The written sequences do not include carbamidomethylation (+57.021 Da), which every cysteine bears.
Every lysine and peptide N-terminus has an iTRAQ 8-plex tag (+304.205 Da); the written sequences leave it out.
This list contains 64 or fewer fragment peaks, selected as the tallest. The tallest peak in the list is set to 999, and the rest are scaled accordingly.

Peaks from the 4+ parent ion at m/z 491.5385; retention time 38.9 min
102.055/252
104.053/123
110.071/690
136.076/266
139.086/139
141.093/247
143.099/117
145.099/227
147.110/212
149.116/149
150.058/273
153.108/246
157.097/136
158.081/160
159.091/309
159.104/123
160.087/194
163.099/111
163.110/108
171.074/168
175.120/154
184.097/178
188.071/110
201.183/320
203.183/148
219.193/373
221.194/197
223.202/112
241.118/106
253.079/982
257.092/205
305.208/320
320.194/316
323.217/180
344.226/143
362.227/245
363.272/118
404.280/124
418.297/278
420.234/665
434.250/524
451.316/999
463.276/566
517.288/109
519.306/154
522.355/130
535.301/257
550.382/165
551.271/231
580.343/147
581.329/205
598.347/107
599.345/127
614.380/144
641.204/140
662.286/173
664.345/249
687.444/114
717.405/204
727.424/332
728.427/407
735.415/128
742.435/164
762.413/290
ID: ETELEATVVHVK
Probability correct: 99%
Modifications: only the fixed ones; Theoretical neutral mass: 1962.1247 Da; Mass error: +0.1 ppm; Intensity explained: 22%; Cleavages seen: 6 of 11; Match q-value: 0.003; Protein's organism: Penaeus vannamei; Stretches of unproven order: L4-V9
Assignments: imm(E) 102.055 | imm(H) 110.071 | y3(2+) 344.226 | b1 434.250 | y1 451.316 | b2-H2O 517.288 | b2 535.301 | y2 550.382 | b3 664.345 | y3 687.444

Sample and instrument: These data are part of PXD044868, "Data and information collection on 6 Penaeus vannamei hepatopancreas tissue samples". The sample was obtained from Penaeus vannamei. Sample conditions: material: hepatopancreas; treatment: white spot syndrome virus infection; time: 12 h post infection. Peptides were produced with trypsin as the protease. Source instrument: Q Exactive HF.